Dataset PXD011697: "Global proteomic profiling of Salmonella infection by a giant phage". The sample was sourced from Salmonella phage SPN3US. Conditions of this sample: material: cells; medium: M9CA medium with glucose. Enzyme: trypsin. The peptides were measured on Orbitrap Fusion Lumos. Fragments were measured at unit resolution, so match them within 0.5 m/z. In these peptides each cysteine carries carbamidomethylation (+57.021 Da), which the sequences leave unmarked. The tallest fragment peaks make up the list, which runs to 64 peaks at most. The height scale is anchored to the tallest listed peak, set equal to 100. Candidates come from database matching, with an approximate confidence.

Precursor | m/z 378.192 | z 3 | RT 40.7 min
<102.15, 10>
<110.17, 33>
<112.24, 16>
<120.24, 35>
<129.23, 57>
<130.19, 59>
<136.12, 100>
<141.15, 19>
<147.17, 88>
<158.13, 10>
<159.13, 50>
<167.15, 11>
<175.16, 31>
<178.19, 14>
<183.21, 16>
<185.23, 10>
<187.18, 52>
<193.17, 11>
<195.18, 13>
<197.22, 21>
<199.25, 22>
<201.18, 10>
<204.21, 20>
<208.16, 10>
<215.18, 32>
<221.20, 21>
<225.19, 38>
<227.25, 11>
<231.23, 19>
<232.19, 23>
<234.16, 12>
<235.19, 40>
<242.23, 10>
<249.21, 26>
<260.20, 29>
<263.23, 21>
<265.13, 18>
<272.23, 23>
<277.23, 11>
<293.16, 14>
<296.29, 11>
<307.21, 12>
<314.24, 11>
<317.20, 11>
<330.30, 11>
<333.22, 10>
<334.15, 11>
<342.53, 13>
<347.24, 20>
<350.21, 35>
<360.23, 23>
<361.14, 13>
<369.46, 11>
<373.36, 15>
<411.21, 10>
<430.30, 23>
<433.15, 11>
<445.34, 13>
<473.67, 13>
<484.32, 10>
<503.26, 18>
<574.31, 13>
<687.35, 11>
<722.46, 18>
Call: DASHGYELIK (99%)
PTMs: none
Elemental formula: C50H77N13O17
Intensity explained: 35%
Cleavages seen: 7 of 9
Residues whose order the peaks leave open: D1-A2, Y6-E7
Fragment assignments:
<102.15, 10> [unknown]
<110.17, 33> [Imm-H]
<112.24, 16> [unknown]
<120.24, 35> [unknown]
<129.23, 57> [y1-H2O]
<130.19, 59> [unknown]
<136.12, 100> [Imm-Y]
<141.15, 19> [unknown]
<147.17, 88> [y1]
<158.13, 10> [unknown]
<159.13, 50> [a2]
<167.15, 11> [unknown]
<175.16, 31> [unknown]
<178.19, 14> [unknown]
<183.21, 16> [unknown]
<185.23, 10> [unknown]
<187.18, 52> [b2]
<193.17, 11> [unknown]
<195.18, 13> [unknown]
<197.22, 21> [unknown]
<199.25, 22> [unknown]
<201.18, 10> [unknown]
<204.21, 20> [unknown]
<208.16, 10> [unknown]
<215.18, 32> [unknown]
<221.20, 21> [unknown]
<225.19, 38> [unknown]
<227.25, 11> [unknown]
<231.23, 19> [unknown]
<232.19, 23> [unknown]
<234.16, 12> [unknown]
<235.19, 40> [unknown]
<242.23, 10> [y2-H2O]
<249.21, 26> [unknown]
<260.20, 29> [y2]
<263.23, 21> [unknown]
<265.13, 18> [unknown]
<272.23, 23> [unknown]
<277.23, 11> [unknown]
<293.16, 14> [unknown]
<296.29, 11> [unknown]
<307.21, 12> [unknown]
<314.24, 11> [unknown]
<317.20, 11> [unknown]
<330.30, 11> [unknown]
<333.22, 10> [y5 2+]
<334.15, 11> [unknown]
<342.53, 13> [unknown]
<347.24, 20> [unknown]
<350.21, 35> [unknown]
<360.23, 23> [unknown]
<361.14, 13> [unknown]
<369.46, 11> [unknown]
<373.36, 15> [y3]
<411.21, 10> [b4]
<430.30, 23> [y7 2+]
<433.15, 11> [unknown]
<445.34, 13> [unknown]
<473.67, 13> [unknown]
<484.32, 10> [unknown]
<503.26, 18> [unknown]
<574.31, 13> [unknown]
<687.35, 11> [unknown]
<722.46, 18> [y6]